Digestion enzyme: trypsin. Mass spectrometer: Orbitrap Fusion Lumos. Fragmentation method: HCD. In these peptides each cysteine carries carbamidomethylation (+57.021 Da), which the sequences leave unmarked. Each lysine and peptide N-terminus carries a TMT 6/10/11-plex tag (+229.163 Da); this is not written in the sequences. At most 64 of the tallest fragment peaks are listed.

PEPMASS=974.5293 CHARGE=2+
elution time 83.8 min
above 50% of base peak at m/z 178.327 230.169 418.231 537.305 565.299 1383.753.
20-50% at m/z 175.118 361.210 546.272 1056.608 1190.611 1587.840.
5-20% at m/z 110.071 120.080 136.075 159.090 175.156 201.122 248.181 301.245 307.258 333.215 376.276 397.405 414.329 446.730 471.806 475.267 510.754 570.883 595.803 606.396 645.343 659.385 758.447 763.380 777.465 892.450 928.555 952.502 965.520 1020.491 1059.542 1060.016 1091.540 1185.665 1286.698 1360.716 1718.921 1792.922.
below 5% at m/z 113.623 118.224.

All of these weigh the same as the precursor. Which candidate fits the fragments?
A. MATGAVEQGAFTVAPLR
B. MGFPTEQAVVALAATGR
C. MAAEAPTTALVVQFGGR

B fits best. Matched b and y ions: 3 for A, 18 for B and 3 for C.

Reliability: 0.99
Annotated peaks: 120.080 = immonium F, 175.118 = y1, 230.169 = cleaved tag, 333.215 = a1, 361.210 = b1, 418.231 = b2, 475.267 = y5, 537.305 = a3, 565.299 = b3, 659.385 = y7, 758.447 = y8, 892.450 = b6, 928.555 = y10, 965.520 = parent-H2O^2, 1020.491 = b7, 1056.608 = y11, 1091.540 = b8, 1185.665 = y12, 1190.611 = b9, 1286.698 = y13, 1360.716 = b11, 1383.753 = y14, 1587.840 = y16